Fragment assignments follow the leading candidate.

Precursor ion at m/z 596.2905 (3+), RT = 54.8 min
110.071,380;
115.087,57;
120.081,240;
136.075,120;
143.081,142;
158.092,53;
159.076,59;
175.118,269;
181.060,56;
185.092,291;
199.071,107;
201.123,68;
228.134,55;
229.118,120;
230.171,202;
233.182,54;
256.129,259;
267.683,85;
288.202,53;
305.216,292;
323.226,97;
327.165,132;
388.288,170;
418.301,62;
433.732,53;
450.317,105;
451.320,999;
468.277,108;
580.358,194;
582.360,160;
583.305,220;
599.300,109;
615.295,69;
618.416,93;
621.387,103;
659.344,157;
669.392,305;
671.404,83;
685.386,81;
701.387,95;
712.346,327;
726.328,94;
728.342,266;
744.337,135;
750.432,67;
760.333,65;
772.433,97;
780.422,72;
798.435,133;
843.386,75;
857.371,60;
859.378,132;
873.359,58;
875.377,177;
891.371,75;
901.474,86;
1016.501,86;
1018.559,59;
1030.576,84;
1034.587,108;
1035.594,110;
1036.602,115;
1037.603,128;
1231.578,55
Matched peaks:
158.092: y1-NH3
175.118: y1
185.092: b2
228.134: a3
256.129: b3
327.165: b4
659.344: y5
772.433: y6
901.474: y7
1016.501: y8
1231.578: y10
Call: [+42.0106]-AAAAASASQDELNQLER (99%)
Formula: C72H119N23O30
Bond coverage: 9 of 16
Protein match: Proteasome adapter and scaffold protein ECM29 (ECPAS, Q5VYK3)
Location: 2-18
Taxon: Homo sapiens
Residues whose order the peaks leave open: A1-A2, A5-A7, S8-Q9, N13-E16

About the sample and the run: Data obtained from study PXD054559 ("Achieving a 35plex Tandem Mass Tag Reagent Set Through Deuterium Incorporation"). The sample was sourced from Homo sapiens. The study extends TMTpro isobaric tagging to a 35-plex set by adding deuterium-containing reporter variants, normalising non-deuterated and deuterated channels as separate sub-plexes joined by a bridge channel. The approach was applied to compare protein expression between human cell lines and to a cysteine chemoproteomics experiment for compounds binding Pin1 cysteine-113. The sample: material: cells. Proteolytic enzyme: trypsin. Peptides were fragmented with HCD.